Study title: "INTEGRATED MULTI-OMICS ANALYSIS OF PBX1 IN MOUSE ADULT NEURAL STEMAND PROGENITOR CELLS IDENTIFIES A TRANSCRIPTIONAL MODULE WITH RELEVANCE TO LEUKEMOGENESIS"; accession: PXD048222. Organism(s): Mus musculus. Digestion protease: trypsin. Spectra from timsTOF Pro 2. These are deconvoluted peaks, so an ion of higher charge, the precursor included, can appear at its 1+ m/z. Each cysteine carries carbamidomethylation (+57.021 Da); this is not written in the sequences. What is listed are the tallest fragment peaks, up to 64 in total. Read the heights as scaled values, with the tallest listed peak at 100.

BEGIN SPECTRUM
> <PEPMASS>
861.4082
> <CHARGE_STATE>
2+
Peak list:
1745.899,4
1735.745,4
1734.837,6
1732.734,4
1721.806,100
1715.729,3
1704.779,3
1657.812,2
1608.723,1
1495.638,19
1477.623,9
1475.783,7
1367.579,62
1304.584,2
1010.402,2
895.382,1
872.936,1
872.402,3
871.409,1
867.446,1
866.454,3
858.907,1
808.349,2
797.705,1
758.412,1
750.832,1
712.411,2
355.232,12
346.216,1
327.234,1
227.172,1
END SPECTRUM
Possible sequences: {"ILQPM[Oxidation]LDSSCSETPK": 0.90}
Mass error: +0.4 ppm; Share of listed intensity explained: 80%; Cleavages seen: 6 of 14; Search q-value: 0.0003; Order not shown by the fragments: P4-L6, S9-K15
Assignments:
227.172  b2
355.232  b3
712.411  b6
808.349  y7
895.382  y8
1010.402  y9
1367.579  y12
1477.623  y13-H2O
1495.638  y13
1608.723  y14
1721.806  precursor